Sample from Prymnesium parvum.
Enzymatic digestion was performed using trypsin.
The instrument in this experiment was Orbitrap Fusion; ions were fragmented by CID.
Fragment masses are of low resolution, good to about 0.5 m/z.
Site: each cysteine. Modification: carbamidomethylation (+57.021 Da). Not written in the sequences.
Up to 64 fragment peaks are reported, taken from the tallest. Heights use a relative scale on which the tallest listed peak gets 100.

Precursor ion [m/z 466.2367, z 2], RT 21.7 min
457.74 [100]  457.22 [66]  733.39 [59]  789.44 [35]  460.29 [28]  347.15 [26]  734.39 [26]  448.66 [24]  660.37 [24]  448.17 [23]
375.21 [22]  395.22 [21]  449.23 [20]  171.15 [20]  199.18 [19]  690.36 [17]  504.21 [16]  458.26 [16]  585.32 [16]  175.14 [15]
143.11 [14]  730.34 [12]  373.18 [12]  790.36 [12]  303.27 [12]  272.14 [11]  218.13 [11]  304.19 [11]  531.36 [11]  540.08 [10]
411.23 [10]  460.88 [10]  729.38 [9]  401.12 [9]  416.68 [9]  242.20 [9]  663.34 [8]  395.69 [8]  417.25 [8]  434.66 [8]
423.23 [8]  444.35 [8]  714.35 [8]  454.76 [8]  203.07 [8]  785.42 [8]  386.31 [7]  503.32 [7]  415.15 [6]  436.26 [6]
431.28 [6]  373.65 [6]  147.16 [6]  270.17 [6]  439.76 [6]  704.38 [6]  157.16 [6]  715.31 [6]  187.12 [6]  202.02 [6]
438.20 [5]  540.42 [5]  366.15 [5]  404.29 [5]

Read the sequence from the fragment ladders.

The neutral mass calculated from the precursor m/z 466.2367 and charge 2+ is 930.459 Da.

y series read C-terminus first; origin at water plus a proton (19.018):
y1 147.16: +128.14 = K/Q
y2 218.13: +70.97 = A
y3 347.15: +129.02 = E
y4 460.29: +113.14 = L/I
y5 531.36: +71.07 = A
y6 660.37: +129.01 = E
y7 789.44: +129.07 = E
MH+ - last y ion: 142.03 = a gap consistent with A + A

b ions read from the N-terminal end; the starting point is a proton (1.007):
b2 143.11: +142.10 = a gap consistent with A + A
b3 272.14: +129.03 = E
b4 401.12: +128.98 = E
b6 585.32: +184.20 = a gap that fits A + L/I, or P + S (order open)
b7 714.35: +129.03 = E
b8 785.42: +71.07 = A
MH+ less water exceeds the last b ion by 128.04, corresponding to K/Q

From these steps alone: [142.10]EEALEA(K/Q). L is written for L/I.

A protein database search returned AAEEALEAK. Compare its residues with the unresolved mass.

The gap of 142.10 is AA, calculated 142.074.
Total: 930.466 Da calculated, 930.459 Da from the precursor.

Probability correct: 0.99
Peak assignments:
ion	m/z
b(2)	143.11
y(1)	147.16
y(2)	218.13
b(3)	272.14
y(3)	347.15
a(4)	373.18
y(7) 2+	395.22
b(4)	401.12
p-H2O 2+	457.22
y(4)	460.29
y(5)	531.36
b(6)	585.32
y(6)	660.37
b(7)	714.35
b(8)	785.42
y(7)	789.44
y(7) 13C	790.36